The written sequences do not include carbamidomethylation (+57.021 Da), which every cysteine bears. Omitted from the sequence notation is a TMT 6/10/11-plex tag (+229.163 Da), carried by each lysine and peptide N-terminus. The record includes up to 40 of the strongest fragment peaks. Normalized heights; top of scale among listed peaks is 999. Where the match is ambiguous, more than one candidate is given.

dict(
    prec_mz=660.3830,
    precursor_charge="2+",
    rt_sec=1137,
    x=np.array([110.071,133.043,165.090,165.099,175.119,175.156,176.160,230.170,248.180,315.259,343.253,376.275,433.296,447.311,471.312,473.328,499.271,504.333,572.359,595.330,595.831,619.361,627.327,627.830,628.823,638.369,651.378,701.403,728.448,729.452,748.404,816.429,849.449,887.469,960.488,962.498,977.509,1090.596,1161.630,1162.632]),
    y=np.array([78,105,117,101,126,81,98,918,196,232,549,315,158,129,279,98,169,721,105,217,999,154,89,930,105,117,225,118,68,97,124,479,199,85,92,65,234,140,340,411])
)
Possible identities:
1. LQTEDAGK: very high, 99%
PTMs: only the fixed ones | Chemical formula: C51[13C]8H100N12[15N]2O19 | Error: +1.2 ppm | Share of listed intensity explained: 51%
Assigned peaks: 230.170 [whole tag]; 315.259 [a1]; 343.253 [b1]; 376.275 [y1]; 433.296 [y2]; 471.312 [b2]; 504.333 [y3]; 572.359 [b3]; 619.361 [y4]; 651.378 [prec-H2O 2+]; 701.403 [b4]; 748.404 [y5]; 816.429 [b5]; 849.449 [y6]; 887.469 [b6]; 960.488 [y7-NH3]; 977.509 [y7]

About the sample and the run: In terms of species, the sample is from Oceanidesulfovibrio marinus. The protease here was trypsin. Precursors were fragmented using HCD; instrument: Q Exactive Plus.